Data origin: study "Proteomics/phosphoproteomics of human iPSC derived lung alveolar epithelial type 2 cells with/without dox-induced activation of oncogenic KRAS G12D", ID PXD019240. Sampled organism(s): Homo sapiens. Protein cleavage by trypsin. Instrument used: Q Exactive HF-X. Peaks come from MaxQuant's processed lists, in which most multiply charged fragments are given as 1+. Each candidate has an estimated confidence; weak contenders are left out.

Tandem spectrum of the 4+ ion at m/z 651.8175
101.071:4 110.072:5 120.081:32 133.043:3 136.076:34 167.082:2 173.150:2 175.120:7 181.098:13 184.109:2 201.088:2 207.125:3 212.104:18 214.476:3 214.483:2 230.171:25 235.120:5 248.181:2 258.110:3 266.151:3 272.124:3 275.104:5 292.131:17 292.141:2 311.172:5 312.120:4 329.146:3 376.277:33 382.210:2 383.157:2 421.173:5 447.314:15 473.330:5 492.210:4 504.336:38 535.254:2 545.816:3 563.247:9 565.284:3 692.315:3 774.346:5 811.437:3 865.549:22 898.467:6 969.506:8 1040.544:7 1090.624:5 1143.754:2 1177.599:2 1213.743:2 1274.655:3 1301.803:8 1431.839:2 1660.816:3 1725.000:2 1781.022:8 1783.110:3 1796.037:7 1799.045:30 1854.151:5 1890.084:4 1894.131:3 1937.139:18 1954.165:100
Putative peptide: YQEAAPNVANNTGPHAASC(+57.02)FGAK(+229.16), probability 0.99
Mods: carbamidomethylation on C19 and a TMT 6/10/11-plex tag on K23 | Calculated monoisotopic mass: 2603.2390 Da | Precursor error: +0.7 ppm | Matched intensity: 48% | Cleavages seen: 15 of 22 | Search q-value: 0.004 | Source protein: Catenin delta-1 (CTNND1, O60716) | Organism: Homo sapiens | Neutral mass: 2603.241 Da | Residues the ladder does not order: Y1-Q2, P6-N7, V8-A9, N10-G13, C19-F20
Peak assignments: 101.071 [Q immonium], 110.072 [H immonium], 120.081 [F immonium], 133.043 [C(cam) immonium], 136.076 [Y immonium], 230.171 [whole tag], 272.124 [internal EAA], 275.104 [b2-NH3], 292.131 [b2], 292.141 [internal GPH], 311.172 [internal PNV], 329.146 [internal QEA], 376.277 [y1], 382.210 [internal APNV], 421.173 [b3], 447.314 [y2], 492.210 [b4], 504.336 [y3], 535.254 [a5], 563.247 [b5], 774.346 [b7], 811.437 [y5], 898.467 [y6], 969.506 [y7], 1040.544 [y8], 1177.599 [y9], 1274.655 [y10], 1660.816 [y14]